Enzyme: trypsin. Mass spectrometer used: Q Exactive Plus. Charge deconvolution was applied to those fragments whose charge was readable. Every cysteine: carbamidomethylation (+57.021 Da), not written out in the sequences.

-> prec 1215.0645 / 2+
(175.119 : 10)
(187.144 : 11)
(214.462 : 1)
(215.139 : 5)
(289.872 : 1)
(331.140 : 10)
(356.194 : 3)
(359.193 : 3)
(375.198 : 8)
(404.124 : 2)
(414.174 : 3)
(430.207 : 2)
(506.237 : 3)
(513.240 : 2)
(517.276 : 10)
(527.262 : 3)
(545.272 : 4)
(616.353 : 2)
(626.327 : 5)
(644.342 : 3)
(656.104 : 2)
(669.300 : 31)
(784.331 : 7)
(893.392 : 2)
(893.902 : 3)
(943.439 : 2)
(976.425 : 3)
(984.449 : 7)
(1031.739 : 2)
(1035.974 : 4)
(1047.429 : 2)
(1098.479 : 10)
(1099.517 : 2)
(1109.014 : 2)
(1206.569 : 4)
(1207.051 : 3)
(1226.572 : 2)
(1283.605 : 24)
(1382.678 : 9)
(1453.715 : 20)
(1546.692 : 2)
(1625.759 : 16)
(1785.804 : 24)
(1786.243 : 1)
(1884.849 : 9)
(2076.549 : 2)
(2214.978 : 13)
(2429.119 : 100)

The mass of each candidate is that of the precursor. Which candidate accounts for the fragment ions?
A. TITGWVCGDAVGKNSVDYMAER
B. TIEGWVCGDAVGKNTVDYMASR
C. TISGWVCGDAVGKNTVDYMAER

Candidate C: TISGWVCGDAVGKNTVDYMAER. Tally of matched b and y ions: 7 for A, 3 for B and 22 for C.

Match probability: 99%
Assignments: y1+ = 175.12, y3+ = 375.20, y4+ = 506.24, y5+ = 669.30, y6+ = 784.33, y8+ = 984.45, y9+ = 1098.48, y10+ = 1226.57, y11+ = 1283.61, y12+ = 1382.68, y13+ = 1453.72, y15+ = 1625.76, y16+ = 1785.80, y16++ = 893.39, y17+ = 1884.85, y18++ = 1035.97, y20+ = 2214.98, b2+ = 215.14, b4+ = 359.19, b5+ = 545.27, b6+ = 644.34, b9+ = 976.43, b5-H2O+ = 527.26, b6-H2O+ = 626.33, a2+ = 187.14, a5+ = 517.28, precursor-NH3++ = 1206.57, precursor+ = 2429.12, internal SGW = 331.14, internal CGDA = 404.12, internal SGWV = 430.21